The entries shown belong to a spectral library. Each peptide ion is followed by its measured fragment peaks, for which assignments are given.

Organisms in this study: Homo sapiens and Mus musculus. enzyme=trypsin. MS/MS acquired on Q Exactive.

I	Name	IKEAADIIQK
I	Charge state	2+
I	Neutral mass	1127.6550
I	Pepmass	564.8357
mass/charge	norm. int.	ion
84.045	0.09	E-H2O immonium
84.081	0.41	K-NH3 immonium
86.097	0.35	L/I immonium
87.056	0.07
88.040	0.06	D immonium
101.071	0.11	Q immonium
101.108	0.04	K immonium
102.055	0.06	E immonium
104.053	0.06
110.071	0.21
112.087	0.05
120.081	0.12
129.066	0.03
129.102	1.00	y1-H2O
130.065	0.05
130.086	0.09	y1-NH3
136.076	0.06
147.113	0.22	y1
159.091	0.15
175.119	0.23
197.128	0.16
200.139	0.09
209.103	0.11
215.139	0.08
217.133	0.05
240.134	0.04
242.186	0.06	b2
245.128	0.06
258.143	0.06	y2-NH3
259.103	0.04
272.172	0.06
275.171	0.04	y2
285.088	0.04
288.202	0.04
294.181	0.07
317.217	0.03
322.187	0.04
344.194	0.05
379.219	0.06
405.727	0.06
409.209	0.05
414.241	0.03
467.682	0.03
470.794	0.06
491.311	0.08
508.291	0.12	y9++
529.309	0.04
547.286	0.03
556.276	0.12
608.302	0.13
657.393	0.09
669.816	0.06
699.415	0.06
740.404	0.06
757.439	0.04
758.440	0.08	y7
785.482	0.04
827.474	0.05
852.417	0.04
869.476	0.03	y8-H2O
887.482	0.15	y8
901.420	0.04
942.496	0.06
954.519	0.03
//
Assignment confidence: near certain

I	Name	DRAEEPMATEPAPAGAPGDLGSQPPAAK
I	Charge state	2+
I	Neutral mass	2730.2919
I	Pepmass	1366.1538
mass/charge	norm. int.	ion
218.150	0.02	y2
240.134	0.01	internal-APA
266.149	0.06	internal-PAP
272.134	0.01	b2
337.186	0.09	internal-PAPA
355.197	0.10
386.239	0.06	y4
465.283	0.09
472.214	0.05	b4
483.292	1.00	y5
573.261	0.01	a5
593.340	0.02
594.327	0.04	y6-NH3
601.256	0.15	b5
611.352	0.03	y6
637.293	0.03
655.303	0.04
698.392	0.03	y7
755.402	0.06	y8
829.347	0.05	b7
868.487	0.20	y9
900.385	0.05	b8
951.454	0.02
991.485	0.02
1001.437	0.06	b9
1102.499	0.04
1119.550	0.03
1125.517	0.02
1130.477	0.29	b10
1137.588	0.21	y12
1208.625	0.02	y13
1265.652	0.05	y14
1270.578	0.04	a12
1293.602	0.02
1298.568	0.18	b12
1308.652	0.05	y27++
1309.142	0.14	y27++ isotope
1310.120	0.02
1348.649	0.02
1357.165	0.04	precursor-H2O++
1357.629	0.17	precursor-NH3++
1433.738	0.11	y16
1466.664	0.05	b14
1523.682	0.03	b15
1566.723	0.04	a16
1594.718	0.22	b16
1601.830	0.12	y18
1602.828	0.14	y18 isotope
1730.875	0.02	y19
1863.820	0.12	b19
1864.819	0.16	b19 isotope
1903.963	0.02
1976.927	0.02
1977.891	0.03
2034.939	0.02
2120.962	0.03	b22
2131.073	0.03	y23
2132.049	0.05
2221.024	0.05
2230.983	0.02	b23-H2O
2232.004	0.03	b23-NH3
2248.955	0.20
2249.958	0.36
2251.998	0.04
//
Assignment confidence: near certain

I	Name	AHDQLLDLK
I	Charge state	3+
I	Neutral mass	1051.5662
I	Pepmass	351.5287
mass/charge	norm. int.	ion
73.085	0.04
84.045	0.03	Q-NH3 immonium
84.081	0.12	K-NH3 immonium
85.102	0.04
86.097	1.00	L/I immonium
110.071	0.06	H immonium
112.087	0.02
120.081	0.17
129.102	0.10	y1-H2O
130.086	0.04	y1-NH3
136.076	0.03
147.113	0.08	y1
157.133	0.02
158.092	0.03
159.091	0.02
159.113	0.02
171.149	0.18
173.129	0.02
175.119	0.17
179.001	0.03
183.113	0.05
185.165	0.14
187.107	0.02
197.012	0.15
199.107	0.02
199.144	0.04
199.180	0.07
201.123	0.11
206.995	0.02
209.104	0.02	b2
213.159	0.04
215.022	0.05
219.149	0.02
225.007	0.15
229.118	0.08
243.017	0.08
244.165	0.02
260.196	0.04	y2
287.149	0.02
289.133	0.02
333.137	0.03
361.219	0.09
375.223	0.02	y3
389.247	0.02
413.198	0.04
419.199	0.06
427.219	0.19
435.233	0.18
452.187	0.02	b4
474.303	0.23
476.753	0.17
488.310	0.02	y4
490.280	0.20
502.330	0.04
503.337	0.08
517.270	0.02
518.271	0.08
571.318	0.02
578.341	0.02
589.330	0.23
602.412	0.02
603.361	0.05
604.299	0.04
728.336	0.02
//
Assignment confidence: very likely

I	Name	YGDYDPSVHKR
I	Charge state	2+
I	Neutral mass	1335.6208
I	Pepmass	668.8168
mass/charge	norm. int.	ion
110.071	0.19	H immonium
115.087	0.04
129.102	0.34
130.087	0.07
136.076	0.56	Y immonium
147.113	0.18
157.109	0.04	y1-H2O
175.119	0.19	y1
203.121	0.11
221.092	0.08	b2
225.099	0.07
226.118	0.09
232.142	0.05
251.103	0.07	internal-DY-CO
272.172	0.25
279.097	0.11	internal-DY
303.215	0.05	y2
322.187	0.09
336.119	0.36	b3
337.189	0.05
348.121	0.07
359.029	0.08
361.026	0.09
362.216	0.21	y6++
372.224	0.21
394.127	0.07	internal-DYD
440.272	0.09	y3
451.148	0.11	internal-GDYD
471.187	0.08
488.265	0.15
501.265	0.10	y8++
558.777	0.05	y9++
581.294	0.05
587.282	0.11	y10++
592.286	0.05
609.780	0.06
614.209	0.15	b5
615.784	0.05
624.786	0.12
645.023	0.06
645.351	0.08
651.322	0.05
658.024	0.09
658.363	0.10
658.697	0.06
659.307	0.07
659.839	0.18
704.379	0.05
706.402	0.05	y6-NH3
723.426	1.00	y6
838.453	0.16	y7
878.435	0.05
887.419	0.08
890.427	0.12
923.425	0.04
937.471	0.12
947.459	0.06
965.468	0.25
1001.520	0.07	y8
1065.564	0.08
1116.531	0.05	y9
1162.571	0.05
1173.572	0.09	y10
1190.577	0.07
//
Assignment confidence: near certain

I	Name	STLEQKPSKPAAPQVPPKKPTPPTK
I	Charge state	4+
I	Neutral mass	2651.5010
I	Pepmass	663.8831
mass/charge	norm. int.	ion
187.144	0.07	internal-TL-CO
189.087	0.33	b2
215.139	0.11	internal-TL
226.119	0.12	internal-PQ
239.150	0.08
240.134	0.20	internal-PAA
243.134	0.11	internal-LE
249.098	0.11
257.161	0.07	internal-QK
266.125	0.07
272.171	0.20
284.161	0.28	b3-H2O
307.965	0.07
313.186	0.09	internal-KPS
323.206	0.15	internal-PPK
325.187	0.13	internal-PQV
371.193	0.10	internal-LEQ
386.214	0.07
431.214	0.10	b4
442.266	0.23	y4
545.836	0.58	y10++
551.996	0.26	y16+++
552.328	0.35	y16+++ isotope
564.311	0.13	internal-PAAPQV
569.345	0.08
578.783	1.00
595.366	0.06	y11++
608.289	0.12
616.870	0.07
617.113	0.14
640.369	0.19	y6
642.375	0.13
642.634	0.07
646.319	0.13
654.840	0.45
655.334	0.50
656.054	0.08	y19+++
659.635	0.14
659.882	0.15
687.368	0.07	b6
688.380	0.08
698.385	0.09
698.755	0.08	y20+++
707.925	0.36	y13++
732.399	0.11	b14++
735.765	0.10
741.435	0.09	y21+++
743.444	0.08	y14++
743.958	0.07
774.446	0.08
778.959	0.11	y15++
781.933	0.06	b15++
784.453	0.17	y22+++
784.791	0.30	y22+++ isotope
822.148	0.28	y23+++
827.485	0.41	y16++
876.494	0.09
983.578	0.16	y19++
993.617	0.14	y9
999.547	0.12	b9
1056.490	0.10
1059.510	0.08
1061.566	0.12
1090.661	0.43	y10
//
Assignment confidence: near certain